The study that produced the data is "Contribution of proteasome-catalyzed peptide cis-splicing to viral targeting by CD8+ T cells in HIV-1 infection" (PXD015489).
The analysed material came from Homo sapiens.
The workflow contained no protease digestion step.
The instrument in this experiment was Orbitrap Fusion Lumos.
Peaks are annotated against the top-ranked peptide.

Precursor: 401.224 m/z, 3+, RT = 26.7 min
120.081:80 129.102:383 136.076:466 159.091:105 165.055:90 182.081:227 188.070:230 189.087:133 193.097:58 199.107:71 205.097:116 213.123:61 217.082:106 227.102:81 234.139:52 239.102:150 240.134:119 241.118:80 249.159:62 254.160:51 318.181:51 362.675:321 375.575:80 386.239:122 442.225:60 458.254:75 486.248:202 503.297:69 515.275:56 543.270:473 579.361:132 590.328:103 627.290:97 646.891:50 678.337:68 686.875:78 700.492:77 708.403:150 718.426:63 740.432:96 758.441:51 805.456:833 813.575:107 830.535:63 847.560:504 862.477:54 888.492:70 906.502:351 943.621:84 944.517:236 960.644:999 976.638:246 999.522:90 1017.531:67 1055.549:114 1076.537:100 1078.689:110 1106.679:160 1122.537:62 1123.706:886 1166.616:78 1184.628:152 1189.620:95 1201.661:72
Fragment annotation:
m/z 159.09: Imm-W
m/z 205.10: y1
m/z 240.13: b2-H2O
m/z 241.12: b2-NH3
m/z 318.18: y2
m/z 503.30: y4
m/z 590.33: y5
m/z 718.43: y6
m/z 944.52: y8
m/z 1055.55: y9-H2O
m/z 1201.66: precursor
Proposed peptide: KEPEKSGKLW (strong)
Intensity explained: 11% | Protein match: Protein PALS1 (PALS1, Q8N3R9) | Position in protein: 427-436 | Organism: Homo sapiens | Neutral mass: 1200.650 Da | Residues the ladder does not order: K1-E2, P3-E4, G7-K8